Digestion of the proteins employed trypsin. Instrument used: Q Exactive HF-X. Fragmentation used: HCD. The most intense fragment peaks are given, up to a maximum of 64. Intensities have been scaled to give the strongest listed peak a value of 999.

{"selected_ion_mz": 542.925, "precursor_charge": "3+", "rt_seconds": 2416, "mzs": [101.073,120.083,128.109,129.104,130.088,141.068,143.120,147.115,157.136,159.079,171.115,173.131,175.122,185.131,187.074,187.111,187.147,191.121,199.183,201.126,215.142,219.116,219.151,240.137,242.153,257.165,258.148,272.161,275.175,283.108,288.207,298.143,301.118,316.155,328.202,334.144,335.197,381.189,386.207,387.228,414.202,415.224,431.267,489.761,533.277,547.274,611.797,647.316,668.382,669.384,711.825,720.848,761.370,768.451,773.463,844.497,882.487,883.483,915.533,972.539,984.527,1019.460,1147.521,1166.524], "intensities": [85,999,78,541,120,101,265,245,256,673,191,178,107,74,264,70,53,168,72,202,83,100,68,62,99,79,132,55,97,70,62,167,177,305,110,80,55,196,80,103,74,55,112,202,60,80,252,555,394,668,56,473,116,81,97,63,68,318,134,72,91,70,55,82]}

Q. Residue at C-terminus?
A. It is lysine (K).

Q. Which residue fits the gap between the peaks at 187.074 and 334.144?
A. A difference of 147.070 is observed; it matches phenylalanine (F), residue mass 147.068.

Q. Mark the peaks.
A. y1 +K 147.115, y2 +Q 275.175, y4 +GV 431.267, y8^2+ 489.761, y9^2+ +D 547.274, y10^2+ +E 611.797, y11^2+ +A 647.316, y12^2+ +F 720.848, b2 +DA 187.074, b3 +F 334.144, y1-H2O 129.104, y1-NH3 130.088, y2-H2O 257.165, y2-NH3 258.148, a2 159.079, immonium Q 101.073, immonium F 120.083

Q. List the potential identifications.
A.
1) DAFAEDERFDGVQK	99%